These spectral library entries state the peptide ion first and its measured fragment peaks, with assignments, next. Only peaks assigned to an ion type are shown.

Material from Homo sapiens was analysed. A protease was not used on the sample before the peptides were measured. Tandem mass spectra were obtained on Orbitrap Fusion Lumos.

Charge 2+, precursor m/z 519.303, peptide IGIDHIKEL
	(110.071,0.025) = imm(H)
	(132.102,0.169) = y1
	(143.117,0.055) = a2
	(171.113,0.071) = b2
	(243.133,0.170) = y2-H2O
	(251.149,0.017) = internal HI
	(253.093,0.022) = internal DH
	(366.176,0.095) = internal IDH
	(389.239,0.101) = y3
	(423.198,0.057) = internal GIDH
	(502.328,0.019) = y4
	(508.287,0.096) = a5
	(510.297,0.034) = prec-H2O++
	(536.283,0.168) = b5
	(621.371,0.022) = y5-H2O
	(639.384,0.096) = y5
	(649.365,0.138) = b6
	(736.405,0.027) = y6-H2O
	(754.409,0.131) = y6
	(777.463,0.073) = b7
	(867.488,0.138) = y7
	(888.492,0.104) = b8-H2O
	(906.505,0.289) = b8
	(907.494,0.023) = y8-NH3
	(924.513,1.000) = y8
	(1037.597,0.633) = prec
Match probability: 99%

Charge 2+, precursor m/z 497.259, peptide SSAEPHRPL
	(147.076,0.039) = a2
	(157.060,0.048) = b2-H2O
	(173.092,0.013) = internal AE-CO
	(175.071,0.052) = b2
	(183.075,0.010) = internal AE-H2O
	(201.086,0.049) = internal AE
	(228.098,0.146) = b3-H2O
	(229.154,0.071) = y2
	(246.107,0.047) = b3
	(347.154,0.013) = a4
	(357.141,0.019) = b4-H2O
	(365.702,0.048) = y6-H2O++
	(375.150,0.036) = b4
	(385.255,0.046) = y3
	(391.219,0.033) = internal PHR
	(410.227,0.010) = y7++
	(522.313,0.045) = y4
	(619.366,1.000) = y5
	(748.408,0.064) = y6
	(765.360,0.056) = b7
	(819.447,0.154) = y7
	(906.484,0.028) = y8
	(993.512,0.222) = prec
Match probability: 99%